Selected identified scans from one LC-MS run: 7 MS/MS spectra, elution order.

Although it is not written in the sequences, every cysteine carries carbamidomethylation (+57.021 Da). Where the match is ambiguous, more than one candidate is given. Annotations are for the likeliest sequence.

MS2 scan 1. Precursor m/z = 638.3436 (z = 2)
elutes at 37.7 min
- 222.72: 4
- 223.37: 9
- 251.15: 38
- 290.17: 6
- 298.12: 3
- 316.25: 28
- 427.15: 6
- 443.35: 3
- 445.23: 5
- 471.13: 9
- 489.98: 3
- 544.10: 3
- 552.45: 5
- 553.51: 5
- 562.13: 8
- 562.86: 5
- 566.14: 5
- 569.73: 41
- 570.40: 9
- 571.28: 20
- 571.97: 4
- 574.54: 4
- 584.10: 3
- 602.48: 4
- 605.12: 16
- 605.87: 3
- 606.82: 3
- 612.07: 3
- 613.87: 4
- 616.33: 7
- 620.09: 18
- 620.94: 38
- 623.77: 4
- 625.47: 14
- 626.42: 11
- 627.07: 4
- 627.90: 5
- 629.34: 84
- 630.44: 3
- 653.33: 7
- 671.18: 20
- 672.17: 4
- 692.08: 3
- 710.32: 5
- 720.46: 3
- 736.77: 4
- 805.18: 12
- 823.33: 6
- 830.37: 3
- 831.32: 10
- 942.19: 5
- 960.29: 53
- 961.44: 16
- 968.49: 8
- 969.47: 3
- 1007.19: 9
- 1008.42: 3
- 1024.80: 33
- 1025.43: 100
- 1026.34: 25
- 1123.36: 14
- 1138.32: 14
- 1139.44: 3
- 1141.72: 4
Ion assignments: 316.25 (y2 +YK[+6.0201]), 445.23 (y3 +E), 671.18 (y5 +PE), 805.18 (y6 +K[+6.0201]), 968.49 (y7 +Y), 1025.43 (y8 +G), 1138.32 (y9 +L), 569.73 (y9++), 251.15 (b2 +HL), 471.13 (b4 +GY), 605.12 (b5 +K[+6.0201]), 831.32 (b7 +PE), 960.29 (b8 +E), 1123.36 (b9 +Y), 562.13 (b9++), 298.12 (y2-H2O), 427.15 (y3-H2O), 653.33 (y5-H2O), 290.17 (b3-H2O), 942.19 (b8-H2O), 629.34 (precursor-H2O++), 672.17 (y5 M+1), 961.44 (b8 M+1), 969.47 (y7 M+1), 1026.34 (y8 M+1), 1139.44 (y9 M+1)
Best candidate: HLGYK[+6.0201]PEEYK[+6.0201]
Est. probability: 99%
Formula: C47[13C]12H86N14O17
Bond coverage: 8 of 9
Protein match: Unconventional myosin-Ic (Myo1c, Q9WTI7)

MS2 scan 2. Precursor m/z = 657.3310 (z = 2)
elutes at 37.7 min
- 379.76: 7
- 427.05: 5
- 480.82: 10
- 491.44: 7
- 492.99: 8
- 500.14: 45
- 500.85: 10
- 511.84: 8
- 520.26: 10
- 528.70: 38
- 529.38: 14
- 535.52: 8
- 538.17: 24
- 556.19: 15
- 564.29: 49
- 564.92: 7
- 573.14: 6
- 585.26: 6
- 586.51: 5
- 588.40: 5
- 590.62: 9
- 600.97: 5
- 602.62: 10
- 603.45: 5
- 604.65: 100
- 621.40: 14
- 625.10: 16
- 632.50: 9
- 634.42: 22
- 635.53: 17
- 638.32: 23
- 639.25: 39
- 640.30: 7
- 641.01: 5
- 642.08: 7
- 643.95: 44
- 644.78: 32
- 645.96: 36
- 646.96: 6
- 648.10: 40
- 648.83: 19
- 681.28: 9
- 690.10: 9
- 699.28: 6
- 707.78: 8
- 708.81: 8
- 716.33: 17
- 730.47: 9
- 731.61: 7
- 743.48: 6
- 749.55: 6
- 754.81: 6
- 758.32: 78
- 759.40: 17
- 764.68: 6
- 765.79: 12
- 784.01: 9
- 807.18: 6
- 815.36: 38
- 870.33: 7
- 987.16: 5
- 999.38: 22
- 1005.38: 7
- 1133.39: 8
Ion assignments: 564.29 (y6), 758.32 (y8 +PP), 379.76 (y8++), 815.36 (y9 +G), 999.38 (y11 +PS), 500.14 (y11++), 528.70 (y12++ +G), 556.19 (b7), 807.18 (b10 +PPG), 1005.38 (b12 +PT), 1133.39 (b14 +GA), 538.17 (b7-H2O), 648.10 (precursor-H2O++), 759.40 (y8 M+1)
Best candidate: GEAGPSGPPGPTGAR[+6.0201]
Est. probability: 99%
Formula: C48[13C]6H86N18O20
Bond coverage: 8 of 14
Protein match: Collagen alpha-1(I) chain (Col1a1, P11087)

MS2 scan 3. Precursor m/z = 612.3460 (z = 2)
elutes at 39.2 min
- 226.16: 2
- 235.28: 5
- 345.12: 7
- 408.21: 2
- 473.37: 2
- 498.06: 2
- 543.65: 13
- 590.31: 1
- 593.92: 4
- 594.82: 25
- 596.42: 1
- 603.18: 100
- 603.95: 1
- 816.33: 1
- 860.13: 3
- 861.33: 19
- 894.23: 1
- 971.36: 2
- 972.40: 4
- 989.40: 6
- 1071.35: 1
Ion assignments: 408.21 (y4), 861.33 (y9), 989.40 (y10 +Q), 543.65 (y11++ +P), 235.28 (b2 +HP), 816.33 (b8), 1071.35 (b11 +LAA), 345.12 (b3-H2O), 603.18 (precursor-H2O++)
Best candidate: HPQPGAVELAAK[+6.0201]
Est. probability: 90%
Formula: C48[13C]6H88N16O16
Bond coverage: 5 of 11
Protein match: Multifunctional protein CAD (Cad, B2RQC6)

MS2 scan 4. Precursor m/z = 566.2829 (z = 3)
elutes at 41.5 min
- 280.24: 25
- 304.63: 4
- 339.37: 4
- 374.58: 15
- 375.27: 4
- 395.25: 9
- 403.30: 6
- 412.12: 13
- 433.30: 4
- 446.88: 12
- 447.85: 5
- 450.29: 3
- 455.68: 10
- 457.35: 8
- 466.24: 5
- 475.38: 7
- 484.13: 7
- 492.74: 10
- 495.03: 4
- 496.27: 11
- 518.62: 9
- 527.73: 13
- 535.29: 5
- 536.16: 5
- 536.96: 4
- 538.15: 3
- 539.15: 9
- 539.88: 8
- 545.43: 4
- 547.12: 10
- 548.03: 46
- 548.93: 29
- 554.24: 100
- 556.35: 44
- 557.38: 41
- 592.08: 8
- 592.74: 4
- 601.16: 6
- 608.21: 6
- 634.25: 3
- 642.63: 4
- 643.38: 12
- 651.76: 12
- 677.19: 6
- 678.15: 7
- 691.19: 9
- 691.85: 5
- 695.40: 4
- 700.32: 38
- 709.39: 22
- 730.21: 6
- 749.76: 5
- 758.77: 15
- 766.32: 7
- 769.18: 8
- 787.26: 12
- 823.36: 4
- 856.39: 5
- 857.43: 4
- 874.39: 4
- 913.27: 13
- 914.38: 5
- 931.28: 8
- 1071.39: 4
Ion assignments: 280.24 (y2 +VR[+6.0201]), 395.25 (y3 +D), 496.27 (y4 +T), 643.38 (y5 +F), 874.39 (y8 +SGS), 466.24 (y9++ +G), 545.43 (y11++ +SA), 450.29 (b4), 304.63 (b6++ +SA), 695.40 (b7 +S), 766.32 (b8 +A), 823.36 (b9 +G), 412.12 (b9++), 455.68 (b10++ +S), 527.73 (b12++ +GS), 651.76 (b14++ +FT), 709.39 (b15++ +D), 758.77 (b16++ +V), 856.39 (y8-H2O), 457.35 (y9-H2O++), 492.74 (y10-H2O++), 433.30 (b4-NH3), 446.88 (b10-H2O++), 700.32 (b15-H2O++)
Best candidate: HALQSASAGSGSFTDVR[+6.0201]
Est. probability: 99%
Formula: C64[13C]6H111N23O26
Bond coverage: 11 of 16
Protein match: Fibronectin (Fn1, P11276)

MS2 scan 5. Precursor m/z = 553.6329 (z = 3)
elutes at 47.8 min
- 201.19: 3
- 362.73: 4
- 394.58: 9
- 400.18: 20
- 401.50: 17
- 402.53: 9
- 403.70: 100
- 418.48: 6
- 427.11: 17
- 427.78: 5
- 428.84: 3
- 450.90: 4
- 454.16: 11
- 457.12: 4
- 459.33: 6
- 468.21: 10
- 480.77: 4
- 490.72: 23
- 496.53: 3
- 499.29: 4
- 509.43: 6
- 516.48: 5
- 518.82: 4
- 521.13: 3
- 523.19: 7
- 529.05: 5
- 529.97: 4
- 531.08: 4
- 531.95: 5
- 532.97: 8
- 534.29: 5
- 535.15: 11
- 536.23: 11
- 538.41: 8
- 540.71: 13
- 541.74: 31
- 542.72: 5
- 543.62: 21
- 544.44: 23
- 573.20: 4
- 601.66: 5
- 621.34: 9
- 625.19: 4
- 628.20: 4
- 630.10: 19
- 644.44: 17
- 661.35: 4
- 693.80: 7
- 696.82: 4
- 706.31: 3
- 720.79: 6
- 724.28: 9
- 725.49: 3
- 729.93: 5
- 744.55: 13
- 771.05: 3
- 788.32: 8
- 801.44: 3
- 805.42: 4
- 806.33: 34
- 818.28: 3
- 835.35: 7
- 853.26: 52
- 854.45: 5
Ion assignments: 806.33 (y8), 403.70 (y8++), 468.21 (y9++ +E), 630.10 (y13++), 729.93 (y15++ +AQ), 400.18 (b4), 457.12 (b5 +G), 724.28 (b8 +PGL), 853.26 (b9 +E), 427.11 (b9++), 788.32 (y8-H2O), 394.58 (y8-H2O++), 544.44 (y11-H2O++), 621.34 (y13-H2O++), 854.45 (b9 M+1)
Best candidate: VTAQGPGLEPSGNIANK[+6.0201]
Est. probability: 90%
Formula: C64[13C]6H117N21O25
Bond coverage: 5 of 16
Protein match: Filamin-A (Flna, Q8BTM8)

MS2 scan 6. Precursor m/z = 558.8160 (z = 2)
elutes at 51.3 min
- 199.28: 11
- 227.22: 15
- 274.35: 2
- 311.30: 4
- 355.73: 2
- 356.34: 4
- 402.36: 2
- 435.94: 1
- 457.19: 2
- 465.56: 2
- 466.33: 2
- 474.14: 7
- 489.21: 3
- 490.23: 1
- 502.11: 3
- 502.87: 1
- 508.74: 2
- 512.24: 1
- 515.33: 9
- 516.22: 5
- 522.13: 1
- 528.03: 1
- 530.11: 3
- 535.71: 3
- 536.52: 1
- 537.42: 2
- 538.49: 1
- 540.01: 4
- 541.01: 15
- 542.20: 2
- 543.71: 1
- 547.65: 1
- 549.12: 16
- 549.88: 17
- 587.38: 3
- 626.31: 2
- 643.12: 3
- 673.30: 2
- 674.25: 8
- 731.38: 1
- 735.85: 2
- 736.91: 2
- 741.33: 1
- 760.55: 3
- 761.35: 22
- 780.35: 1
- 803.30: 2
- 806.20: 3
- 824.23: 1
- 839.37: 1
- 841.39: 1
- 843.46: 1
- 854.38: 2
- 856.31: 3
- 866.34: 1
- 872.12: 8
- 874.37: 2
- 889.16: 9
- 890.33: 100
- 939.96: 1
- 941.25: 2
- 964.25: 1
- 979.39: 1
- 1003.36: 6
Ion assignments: 311.30 (y3 +SAK[+6.0201]), 474.14 (y4 +Y), 587.38 (y5 +L), 674.25 (y6 +S), 761.35 (y7 +S), 890.33 (y8 +E), 1003.36 (y9 +L), 227.22 (b2 +IL), 530.11 (b5 +ESS), 643.12 (b6 +L), 806.20 (b7 +Y), 199.28 (a2), 549.88 (precursor-H2O++)
Best candidate: ILESSLYSAK[+6.0201]
Est. probability: 99%
Formula: C44[13C]6H83N11O17
Bond coverage: 7 of 9
Protein match: Integrin alpha-5 (Itga5, P11688)

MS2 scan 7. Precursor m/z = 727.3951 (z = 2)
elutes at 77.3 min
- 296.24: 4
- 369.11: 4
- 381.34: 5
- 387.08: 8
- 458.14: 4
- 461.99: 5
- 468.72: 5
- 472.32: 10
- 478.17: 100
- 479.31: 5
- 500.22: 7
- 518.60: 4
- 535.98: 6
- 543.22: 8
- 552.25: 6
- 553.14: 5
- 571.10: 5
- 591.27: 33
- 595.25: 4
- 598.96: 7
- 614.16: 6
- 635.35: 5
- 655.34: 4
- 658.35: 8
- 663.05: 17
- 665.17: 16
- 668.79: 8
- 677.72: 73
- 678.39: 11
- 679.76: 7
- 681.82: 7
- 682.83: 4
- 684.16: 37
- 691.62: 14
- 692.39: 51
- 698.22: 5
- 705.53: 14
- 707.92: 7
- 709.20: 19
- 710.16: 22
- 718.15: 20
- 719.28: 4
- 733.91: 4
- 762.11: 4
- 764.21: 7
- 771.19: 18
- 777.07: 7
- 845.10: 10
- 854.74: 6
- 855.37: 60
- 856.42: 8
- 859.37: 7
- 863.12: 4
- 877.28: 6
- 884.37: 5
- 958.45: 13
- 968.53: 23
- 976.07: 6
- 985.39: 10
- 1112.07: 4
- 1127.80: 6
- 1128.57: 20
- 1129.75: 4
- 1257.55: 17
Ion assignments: 478.17 (y4), 591.27 (y5 +L), 692.39 (y6 +T), 855.37 (y7 +Y), 968.53 (y8 +L), 1128.57 (y9 +C), 1257.55 (y10 +E), 677.72 (y11++ +P), 762.11 (b6), 668.79 (y11-H2O++), 958.45 (b8-H2O), 458.14 (a4), 571.10 (a5), 718.15 (precursor-H2O++), 479.31 (y4 M+1), 856.42 (y7 M+1), 1129.75 (y9 M+1)
Best candidate: VPECLYTLPSLR[+6.0201]
Est. probability: 99%
Formula: C59[13C]6H106N16O19S
Bond coverage: 8 of 11
Protein match: Protein flightless-1 homolog (Flii, Q9JJ28)

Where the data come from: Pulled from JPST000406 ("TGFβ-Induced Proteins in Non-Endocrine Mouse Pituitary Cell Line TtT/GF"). Species of origin: Mus musculus. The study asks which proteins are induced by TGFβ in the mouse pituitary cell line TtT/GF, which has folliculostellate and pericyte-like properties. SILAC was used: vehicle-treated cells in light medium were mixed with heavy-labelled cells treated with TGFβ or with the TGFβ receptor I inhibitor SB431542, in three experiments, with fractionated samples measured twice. Sample details: strain: TtT/GF; material: cultured cells; silac mix: vehicle (light) and TGFβ (heavy); fraction: fraction 12. Cleaved with trypsin. For these measurements the instrument was LTQ Orbitrap. Fragments were measured at unit resolution, so match them within 0.5 m/z.